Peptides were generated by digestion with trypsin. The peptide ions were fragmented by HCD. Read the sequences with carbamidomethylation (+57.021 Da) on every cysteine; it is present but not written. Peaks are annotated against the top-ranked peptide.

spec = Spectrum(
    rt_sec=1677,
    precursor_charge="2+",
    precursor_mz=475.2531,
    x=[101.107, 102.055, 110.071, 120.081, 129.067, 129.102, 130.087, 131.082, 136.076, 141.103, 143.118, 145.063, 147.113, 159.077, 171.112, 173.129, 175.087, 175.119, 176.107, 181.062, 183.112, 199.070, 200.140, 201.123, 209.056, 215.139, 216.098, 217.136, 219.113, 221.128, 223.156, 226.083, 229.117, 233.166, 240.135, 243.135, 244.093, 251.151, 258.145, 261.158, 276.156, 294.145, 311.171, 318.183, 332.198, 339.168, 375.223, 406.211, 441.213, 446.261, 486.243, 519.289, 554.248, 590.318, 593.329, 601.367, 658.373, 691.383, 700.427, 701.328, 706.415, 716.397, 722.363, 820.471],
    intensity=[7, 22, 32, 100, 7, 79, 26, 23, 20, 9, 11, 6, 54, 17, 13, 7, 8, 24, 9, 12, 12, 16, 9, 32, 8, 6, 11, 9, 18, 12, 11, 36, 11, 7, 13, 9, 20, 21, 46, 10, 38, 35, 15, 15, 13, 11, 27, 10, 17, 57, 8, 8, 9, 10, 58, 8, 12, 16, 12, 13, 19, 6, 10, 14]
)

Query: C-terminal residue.
Lysine, written K.

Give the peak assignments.
147.113 (y1 +K); 276.156 (y2 +E); 375.223 (y3 +V); 446.261 (y4 +A); 593.329 (y5 +F); 706.415 (y6 +I); 244.093 (b2 +EN); 129.102 (y1-18); 130.087 (y1-17); 258.145 (y2-18); 226.083 (b2-18); 339.168 (b3-18); 102.055 (a1); 216.098 (a2); 143.118 (int AV-28); 171.112 (int AV); 201.123 (int VE-28); 219.113 (int FA); 229.117 (int VE); 233.166 (int IF-28); 261.158 (int IF); 318.183 (int FAV); 332.198 (int IFA); 101.107 (immonium K); 120.081 (immonium F)

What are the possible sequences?
ENIFAVEK
How sure: 99%

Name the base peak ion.
m/z 120.081 is identified as immonium F, representing the immonium ion of phenylalanine.

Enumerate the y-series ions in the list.
y1, y2, y3, y4, y5 and y6.

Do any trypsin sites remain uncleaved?
No.

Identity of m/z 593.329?
The peak at m/z 593.329 belongs to y5, i.e. the last 5 residues (FAVEK), charge 1+.